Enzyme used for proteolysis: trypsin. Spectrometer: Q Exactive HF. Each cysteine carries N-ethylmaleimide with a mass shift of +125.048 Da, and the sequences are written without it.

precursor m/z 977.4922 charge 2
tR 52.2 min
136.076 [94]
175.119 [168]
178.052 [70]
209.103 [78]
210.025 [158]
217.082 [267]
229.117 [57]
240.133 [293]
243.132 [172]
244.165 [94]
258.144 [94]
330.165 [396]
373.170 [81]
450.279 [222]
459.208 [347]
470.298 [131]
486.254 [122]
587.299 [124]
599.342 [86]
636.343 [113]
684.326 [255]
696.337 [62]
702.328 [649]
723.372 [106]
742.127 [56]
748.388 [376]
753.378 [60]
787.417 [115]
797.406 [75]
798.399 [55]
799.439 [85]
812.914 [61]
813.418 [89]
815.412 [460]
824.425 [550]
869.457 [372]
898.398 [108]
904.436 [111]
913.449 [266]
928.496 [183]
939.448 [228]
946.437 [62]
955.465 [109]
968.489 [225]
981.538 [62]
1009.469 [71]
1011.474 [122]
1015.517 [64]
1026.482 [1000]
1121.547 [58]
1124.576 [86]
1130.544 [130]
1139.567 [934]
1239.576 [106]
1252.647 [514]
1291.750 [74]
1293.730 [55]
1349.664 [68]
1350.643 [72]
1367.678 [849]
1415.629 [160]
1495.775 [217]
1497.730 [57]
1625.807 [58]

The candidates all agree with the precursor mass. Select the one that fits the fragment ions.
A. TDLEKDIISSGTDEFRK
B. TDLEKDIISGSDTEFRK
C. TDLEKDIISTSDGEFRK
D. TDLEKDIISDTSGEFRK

D, namely TDLEKDIISDTSGEFRK. b and y ions with a match: 19 for A, 19 for B, 20 for C and 23 for D.

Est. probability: 0.99
Fragment annotation:
1026.482,y9
1139.567,y10
1367.678,y12
702.328,b6
824.425,y7
1252.647,y11
815.412,b7
330.165,b3
748.388,y13++
869.457,y15++
459.208,b4
240.133,int. EK-H2O
217.082,b2
684.326,b6-H2O
939.448,y8
968.489,precursor-H2O++
450.279,y3
1495.775,y13
928.496,b8
243.132,int. LE
470.298,int. KDII
1130.544,b10
587.299,b5
486.254,int. DLEK
787.417,a7
636.343,y5
904.436,b16++
723.372,y6
258.144,int. EK
813.418,y14++ M+1
373.170,int. EKD
797.406,b7-H2O
1350.643,y12-NH3
1349.664,y12-H2O
1015.517,b9
812.914,y14++
1121.547,y10-H2O
229.117,int. DL